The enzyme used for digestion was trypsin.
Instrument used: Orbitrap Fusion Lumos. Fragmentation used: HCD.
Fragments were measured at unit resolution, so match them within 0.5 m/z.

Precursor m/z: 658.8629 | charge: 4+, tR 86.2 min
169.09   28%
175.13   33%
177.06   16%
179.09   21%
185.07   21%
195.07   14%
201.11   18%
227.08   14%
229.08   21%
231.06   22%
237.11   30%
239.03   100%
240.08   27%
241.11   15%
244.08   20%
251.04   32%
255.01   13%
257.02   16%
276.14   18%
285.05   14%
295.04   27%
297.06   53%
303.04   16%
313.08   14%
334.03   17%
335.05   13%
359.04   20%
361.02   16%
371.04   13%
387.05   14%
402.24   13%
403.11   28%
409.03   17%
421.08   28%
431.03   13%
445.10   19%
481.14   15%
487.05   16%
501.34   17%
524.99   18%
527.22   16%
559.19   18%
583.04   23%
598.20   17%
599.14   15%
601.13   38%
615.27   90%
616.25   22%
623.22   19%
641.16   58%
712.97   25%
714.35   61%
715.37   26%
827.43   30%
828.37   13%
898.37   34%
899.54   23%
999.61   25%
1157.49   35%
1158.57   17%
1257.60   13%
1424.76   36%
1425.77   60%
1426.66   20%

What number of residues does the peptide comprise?
24 residues long.

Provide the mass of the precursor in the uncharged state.
The value is 2631.422 Da, the product of (m/z − 1.00728) and 4.

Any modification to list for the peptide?
Modifications to report: none.

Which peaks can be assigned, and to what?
{"y1": 175.13, "a2": 201.11, "b2": 229.08, "y4^2": 251.04, "y2-H2O": 285.05, "y2": 303.04, "y3": 402.24, "y4": 501.34, "b5-NH3": 583.04, "y5-NH3": 598.20, "y5": 615.27, "y5 M+1": 616.25, "y14^2": 712.97, "y6": 714.35, "y6 M+1": 715.37, "y7": 827.43, "y7 M+1": 828.37, "y8": 898.37, "y8 M+1": 899.54, "y9": 999.61, "y11": 1157.49, "y11 M+1": 1158.57, "y14": 1424.76}

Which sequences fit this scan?
IDDQQFGEFKPAVGTTALVNVVKR
Confidence in the match: very high, 99%

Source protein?
Uncharacterized protein ORF123 (ORF123, F1D1E6, Vibrio phage), residues 56 to 79.